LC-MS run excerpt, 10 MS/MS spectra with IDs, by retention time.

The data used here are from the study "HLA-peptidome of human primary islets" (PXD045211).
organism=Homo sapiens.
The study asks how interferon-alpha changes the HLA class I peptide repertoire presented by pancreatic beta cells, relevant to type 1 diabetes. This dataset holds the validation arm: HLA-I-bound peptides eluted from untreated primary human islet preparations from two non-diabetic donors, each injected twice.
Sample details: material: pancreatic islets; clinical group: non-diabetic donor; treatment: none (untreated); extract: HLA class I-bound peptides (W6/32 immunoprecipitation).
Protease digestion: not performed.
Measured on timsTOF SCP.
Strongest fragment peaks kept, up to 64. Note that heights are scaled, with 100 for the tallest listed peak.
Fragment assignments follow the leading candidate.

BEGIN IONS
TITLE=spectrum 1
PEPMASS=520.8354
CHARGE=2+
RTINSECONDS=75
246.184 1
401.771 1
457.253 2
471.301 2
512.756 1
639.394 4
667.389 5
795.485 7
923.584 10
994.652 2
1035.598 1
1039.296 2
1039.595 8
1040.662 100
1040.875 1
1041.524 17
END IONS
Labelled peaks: y2 +KV = 246.184 | b4 = 457.253 | b6 +PL = 667.389 | b7 +K = 795.485 | b8 +K = 923.584 | a6 = 639.394 | parent = 1040.662
Proposed peptide: RQATPLKKV
Posterior probability: 0.99
Elemental formula: C46H85N15O12 | Source protein: DDB1- and CUL4-associated factor 13 (DCAF13, Q9NV06) | Position in protein: 227-235 | Measured neutral mass: 1039.656 Da

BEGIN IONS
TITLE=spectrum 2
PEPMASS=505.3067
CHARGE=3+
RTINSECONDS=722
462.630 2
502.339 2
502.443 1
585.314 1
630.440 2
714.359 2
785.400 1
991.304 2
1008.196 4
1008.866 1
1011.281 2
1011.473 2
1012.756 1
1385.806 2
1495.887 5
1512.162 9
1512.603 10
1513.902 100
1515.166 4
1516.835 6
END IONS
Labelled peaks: y4 = 502.339 | y5 +K = 630.440 | b4 = 585.314 | b5 +E = 714.359 | b6 +A = 785.400 | parent = 1513.902
Proposed peptide: RLWEEAVKARKK
Posterior probability: 0.90
Elemental formula: C68H116N22O17 | Source protein: Vascular endothelial zinc finger 1 (VEZF1, Q14119) | Position in protein: 368-379 | Measured neutral mass: 1512.898 Da

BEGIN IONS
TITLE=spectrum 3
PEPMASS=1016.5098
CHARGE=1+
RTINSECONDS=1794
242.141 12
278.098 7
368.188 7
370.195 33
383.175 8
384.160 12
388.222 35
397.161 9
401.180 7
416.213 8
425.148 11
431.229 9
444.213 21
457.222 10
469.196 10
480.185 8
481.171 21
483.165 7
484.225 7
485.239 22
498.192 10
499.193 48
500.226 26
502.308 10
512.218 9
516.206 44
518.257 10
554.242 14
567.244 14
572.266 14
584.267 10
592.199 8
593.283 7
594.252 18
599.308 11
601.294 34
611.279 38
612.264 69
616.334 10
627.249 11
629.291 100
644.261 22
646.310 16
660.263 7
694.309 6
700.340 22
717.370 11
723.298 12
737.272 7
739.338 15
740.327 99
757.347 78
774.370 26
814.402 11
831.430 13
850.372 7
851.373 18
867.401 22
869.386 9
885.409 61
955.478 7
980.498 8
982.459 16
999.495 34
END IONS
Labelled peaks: y3 +QQI = 388.222 | y5 +DI = 616.334 | y6 +T = 717.370 | y7 +N = 831.430 | b4 = 401.180 | b5 +D = 516.206 | b6 +I = 629.291 | b7 +Q = 757.347 | b8 +Q = 885.409 | y5-NH3 = 599.308 | y6-NH3 = 700.340 | y7-NH3 = 814.402 | b4-H2O = 383.175 | b4-NH3 = 384.160 | b5-H2O = 498.192 | b6-H2O = 611.279 | b6-NH3 = 612.264 | b7-H2O = 739.338 | b7-NH3 = 740.327 | b8-H2O = 867.401 | a6 = 601.294 | parent-NH3 = 999.495 | NTDI internal = 444.213 | DIQQ internal = 485.239
Proposed peptide: GQNTDIQQI
Posterior probability: 0.99
Elemental formula: C41H69N13O17 | Source protein: Homeobox protein TGIF1 (TGIF1, Q15583) | Position in protein: 324-332 | Measured neutral mass: 1015.503 Da

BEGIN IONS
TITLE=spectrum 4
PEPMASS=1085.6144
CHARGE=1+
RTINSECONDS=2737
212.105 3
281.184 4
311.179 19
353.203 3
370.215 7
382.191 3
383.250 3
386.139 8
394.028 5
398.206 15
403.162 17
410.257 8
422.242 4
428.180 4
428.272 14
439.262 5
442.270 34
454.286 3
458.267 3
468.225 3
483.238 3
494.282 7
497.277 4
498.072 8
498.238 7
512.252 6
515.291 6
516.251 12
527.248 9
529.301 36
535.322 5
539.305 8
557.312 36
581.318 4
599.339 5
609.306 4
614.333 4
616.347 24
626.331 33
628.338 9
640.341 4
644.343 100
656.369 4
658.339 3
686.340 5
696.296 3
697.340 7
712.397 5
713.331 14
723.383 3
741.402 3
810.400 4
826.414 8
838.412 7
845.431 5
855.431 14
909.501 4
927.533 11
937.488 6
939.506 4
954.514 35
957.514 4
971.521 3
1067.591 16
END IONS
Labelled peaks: y4 = 442.270 | y5 +S = 529.301 | y6 +E = 658.339 | y8 +LW = 957.514 | b3 +KLW = 428.272 | b4 +E = 557.312 | b5 +S = 644.343 | b6 +P = 741.402 | b7 +N = 855.431 | b8 +V = 954.514 | y6-H2O = 640.341 | y7-H2O = 826.414 | y8-H2O = 939.506 | b4-H2O = 539.305 | b5-H2O = 626.331 | b6-H2O = 723.383 | b7-NH3 = 838.412 | b8-NH3 = 937.488 | a5 = 616.347 | parent-H2O = 1067.591 | PN internal = 212.105 | PNV internal = 311.179 | SPNV internal = 398.206 | WES internal = 403.162 | ESPN internal = 428.180 | LWES internal = 516.251
Proposed peptide: KLWESPNVL
Posterior probability: 0.99
Elemental formula: C51H80N12O14 | Source protein: Intraflagellar transport protein 27 homolog (IFT27, Q9BW83) | Position in protein: 77-85 | Measured neutral mass: 1084.607 Da

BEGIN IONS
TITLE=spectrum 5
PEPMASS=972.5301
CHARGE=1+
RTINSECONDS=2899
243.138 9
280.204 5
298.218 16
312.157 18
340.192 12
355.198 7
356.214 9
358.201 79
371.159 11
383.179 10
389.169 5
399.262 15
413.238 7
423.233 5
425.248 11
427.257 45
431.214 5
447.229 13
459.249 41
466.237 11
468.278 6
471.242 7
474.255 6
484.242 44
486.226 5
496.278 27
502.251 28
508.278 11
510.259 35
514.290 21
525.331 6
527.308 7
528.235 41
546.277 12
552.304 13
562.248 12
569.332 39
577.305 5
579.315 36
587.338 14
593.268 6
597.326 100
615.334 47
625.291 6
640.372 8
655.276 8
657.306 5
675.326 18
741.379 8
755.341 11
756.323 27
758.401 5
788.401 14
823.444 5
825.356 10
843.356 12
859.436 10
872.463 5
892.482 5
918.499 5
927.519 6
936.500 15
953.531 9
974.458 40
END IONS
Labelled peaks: y3 +PEL = 358.201 | y4 +T = 459.249 | y5 +S = 546.277 | y6 +E = 675.326 | y7 +I = 788.401 | b3 +AII = 298.218 | b4 +E = 427.257 | b5 +S = 514.290 | b6 +T = 615.334 | y2-H2O = 243.138 | y3-H2O = 340.192 | y6-H2O = 657.306 | b5-H2O = 496.278 | b6-H2O = 597.326 | b8-H2O = 823.444 | a4 = 399.262 | a6 = 587.338 | IIE internal = 356.214 | IEST internal = 431.214
Proposed peptide: AIIESTPEL
Posterior probability: 0.99
Elemental formula: C43H73N9O16 | Source protein: C-Jun-amino-terminal kinase-interacting protein 4 (SPAG9, O60271) | Position in protein: 343-351 | Measured neutral mass: 971.523 Da

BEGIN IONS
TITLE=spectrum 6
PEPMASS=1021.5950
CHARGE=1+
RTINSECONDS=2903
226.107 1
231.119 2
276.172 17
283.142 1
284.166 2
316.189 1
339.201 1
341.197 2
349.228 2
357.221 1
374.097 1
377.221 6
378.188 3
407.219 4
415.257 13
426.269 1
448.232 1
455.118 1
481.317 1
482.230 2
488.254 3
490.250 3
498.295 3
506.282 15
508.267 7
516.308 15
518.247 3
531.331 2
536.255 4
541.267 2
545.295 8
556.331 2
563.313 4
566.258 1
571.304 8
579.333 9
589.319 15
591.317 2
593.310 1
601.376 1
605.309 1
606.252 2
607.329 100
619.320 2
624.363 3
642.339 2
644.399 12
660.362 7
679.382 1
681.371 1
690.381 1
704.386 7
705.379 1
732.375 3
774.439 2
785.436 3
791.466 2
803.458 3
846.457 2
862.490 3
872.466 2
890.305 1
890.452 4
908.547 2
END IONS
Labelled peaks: y4 = 415.257 | y5 +T = 516.308 | y6 +K = 644.399 | y7 +F = 791.466 | b2 +VM = 231.119 | b3 +F = 378.188 | b4 +K = 506.282 | b5 +T = 607.329 | b6 +P = 704.386 | b7 +V = 803.458 | y5-H2O = 498.295 | y7-NH3 = 774.439 | b5-H2O = 589.319 | b7-H2O = 785.436 | b8-H2O = 872.466 | a5 = 579.333 | FK internal = 276.172 | PVS internal = 284.166 | FKT internal = 377.221 | MFK internal = 407.219 | KTPV internal = 426.269 | MFKT internal = 508.267 | b6 M+1 = 705.379
Proposed peptide: VMFKTPVSI
Posterior probability: 0.99
Elemental formula: C48H80N10O12S | Source protein: Cytoplasmic dynein 1 heavy chain 1 (DYNC1H1, Q14204) | Position in protein: 1684-1692 | Measured neutral mass: 1020.588 Da

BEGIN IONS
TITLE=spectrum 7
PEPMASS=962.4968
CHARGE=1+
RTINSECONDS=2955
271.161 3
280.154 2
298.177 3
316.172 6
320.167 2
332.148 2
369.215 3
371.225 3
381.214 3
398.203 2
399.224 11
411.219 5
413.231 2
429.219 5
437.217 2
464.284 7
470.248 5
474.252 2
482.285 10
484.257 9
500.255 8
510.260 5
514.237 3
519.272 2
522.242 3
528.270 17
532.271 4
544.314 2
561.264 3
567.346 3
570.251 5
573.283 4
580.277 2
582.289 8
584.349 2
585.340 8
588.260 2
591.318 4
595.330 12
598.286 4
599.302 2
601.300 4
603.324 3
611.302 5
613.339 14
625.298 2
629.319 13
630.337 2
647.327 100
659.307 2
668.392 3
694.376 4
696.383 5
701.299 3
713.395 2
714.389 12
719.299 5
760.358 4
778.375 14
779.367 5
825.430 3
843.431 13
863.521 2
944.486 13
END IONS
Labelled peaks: y6 = 647.327 | y7 +M = 778.375 | b3 +ALM = 316.172 | b5 +PS = 500.255 | b6 +L = 613.339 | b7 +T = 714.389 | b8 +E = 843.431 | y3-H2O = 332.148 | y5-H2O = 532.271 | y6-H2O = 629.319 | y7-H2O = 760.358 | b6-H2O = 595.330 | b7-H2O = 696.383 | b8-H2O = 825.430 | a6 = 585.340 | parent-H2O = 944.486 | PSL internal = 298.177 | PSLT internal = 399.224 | LMPS internal = 429.219 | PSLTE internal = 528.270 | y7 M+1 = 779.367
Proposed peptide: ALMPSLTET
Posterior probability: 0.99
Elemental formula: C41H71N9O15S | Source protein: Amyloid-beta precursor protein (APP, P05067) | Position in protein: 592-600 | Measured neutral mass: 961.490 Da

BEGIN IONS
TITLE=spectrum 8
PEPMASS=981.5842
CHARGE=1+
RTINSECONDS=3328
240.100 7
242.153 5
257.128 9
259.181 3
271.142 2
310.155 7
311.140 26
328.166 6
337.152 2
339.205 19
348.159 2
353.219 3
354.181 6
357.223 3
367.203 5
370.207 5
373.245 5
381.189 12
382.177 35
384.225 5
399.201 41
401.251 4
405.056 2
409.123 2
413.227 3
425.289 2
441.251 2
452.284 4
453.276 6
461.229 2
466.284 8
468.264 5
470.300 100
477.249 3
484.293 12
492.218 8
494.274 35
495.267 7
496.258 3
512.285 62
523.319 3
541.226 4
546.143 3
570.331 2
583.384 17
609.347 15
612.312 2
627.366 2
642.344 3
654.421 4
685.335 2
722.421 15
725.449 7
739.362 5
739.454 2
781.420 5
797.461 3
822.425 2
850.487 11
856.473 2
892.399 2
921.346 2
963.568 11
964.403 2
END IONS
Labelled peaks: y3 +IQI = 373.245 | y4 +P = 470.300 | y5 +I = 583.384 | y6 +A = 654.421 | y7 +A = 725.449 | b2 +QQ = 257.128 | b3 +A = 328.166 | b4 +A = 399.201 | b5 +I = 512.285 | b6 +P = 609.347 | b7 +I = 722.421 | b8 +Q = 850.487 | y2-H2O = 242.153 | y4-H2O = 452.284 | y4-NH3 = 453.276 | b4-H2O = 381.189 | b4-NH3 = 382.177 | b5-H2O = 494.274 | b5-NH3 = 495.267 | a5 = 484.293 | parent-H2O = 963.568 | QAA internal = 271.142 | PIQ internal = 339.205 | AAIP internal = 353.219 | QAAI internal = 384.225
Proposed peptide: QQAAIPIQI
Posterior probability: 0.99
Elemental formula: C44H76N12O13 | Source protein: Large proline-rich protein BAG6 (BAG6, P46379) | Position in protein: 371-379 | Measured neutral mass: 980.577 Da

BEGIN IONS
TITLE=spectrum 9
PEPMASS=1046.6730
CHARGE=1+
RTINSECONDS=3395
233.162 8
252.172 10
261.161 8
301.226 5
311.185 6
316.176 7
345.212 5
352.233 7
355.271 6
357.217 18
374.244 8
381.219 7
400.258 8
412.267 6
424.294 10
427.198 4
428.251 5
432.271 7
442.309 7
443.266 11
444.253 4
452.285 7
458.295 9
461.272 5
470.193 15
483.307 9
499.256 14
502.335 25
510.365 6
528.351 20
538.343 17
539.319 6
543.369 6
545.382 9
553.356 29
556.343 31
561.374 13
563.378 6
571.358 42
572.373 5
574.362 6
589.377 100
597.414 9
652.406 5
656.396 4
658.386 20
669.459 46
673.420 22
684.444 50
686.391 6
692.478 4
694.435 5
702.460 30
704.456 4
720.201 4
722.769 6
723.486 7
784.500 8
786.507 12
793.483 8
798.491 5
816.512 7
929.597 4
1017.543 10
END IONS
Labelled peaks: y3 +NLV = 345.212 | y4 +I = 458.295 | y6 +KS = 673.420 | y7 +I = 786.507 | b2 +FL = 261.161 | b3 +I = 374.244 | b4 +K = 502.335 | b5 +S = 589.377 | b6 +I = 702.460 | b7 +N = 816.512 | b8 +L = 929.597 | y6-NH3 = 656.396 | b5-H2O = 571.358 | b6-H2O = 684.444 | b7-H2O = 798.491 | a2 = 233.162 | a5 = 561.374 | LIK internal = 355.271 | SINL internal = 428.251 | LIKS internal = 442.309 | KSIN internal = 443.266
Proposed peptide: FLIKSINLV
Posterior probability: 0.99
Elemental formula: C51H87N11O12 | Source protein: Kelch repeat and BTB domain-containing protein 3 (KBTBD3, Q8NAB2) | Position in protein: 144-152 | Measured neutral mass: 1045.666 Da

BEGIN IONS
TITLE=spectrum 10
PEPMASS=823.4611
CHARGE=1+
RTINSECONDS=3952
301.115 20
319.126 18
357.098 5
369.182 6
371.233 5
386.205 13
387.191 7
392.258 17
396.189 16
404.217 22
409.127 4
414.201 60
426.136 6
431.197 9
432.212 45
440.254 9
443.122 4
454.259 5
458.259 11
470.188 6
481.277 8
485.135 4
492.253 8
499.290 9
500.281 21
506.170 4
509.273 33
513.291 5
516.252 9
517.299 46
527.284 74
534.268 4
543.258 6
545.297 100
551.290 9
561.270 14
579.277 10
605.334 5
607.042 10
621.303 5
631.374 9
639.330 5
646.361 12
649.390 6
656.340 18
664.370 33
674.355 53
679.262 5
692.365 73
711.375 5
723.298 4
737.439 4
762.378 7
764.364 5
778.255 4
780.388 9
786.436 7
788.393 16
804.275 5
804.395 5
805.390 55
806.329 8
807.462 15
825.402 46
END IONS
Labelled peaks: y3 +LFL = 392.258 | y6 +GSI = 649.390 | b4 = 319.126 | b5 +I = 432.212 | b6 +L = 545.297 | b7 +F = 692.365 | b4-H2O = 301.115 | b5-H2O = 414.201 | b6-H2O = 527.284 | b7-H2O = 674.355 | a5 = 404.217 | a6 = 517.299 | a7 = 664.370 | GSIL internal = 371.233
Proposed peptide: SSGSILFL
Posterior probability: 0.99
Elemental formula: C38H62N8O12 | Source protein: Leukocyte elastase inhibitor (SERPINB1, P30740) | Position in protein: 366-373 | Measured neutral mass: 822.454 Da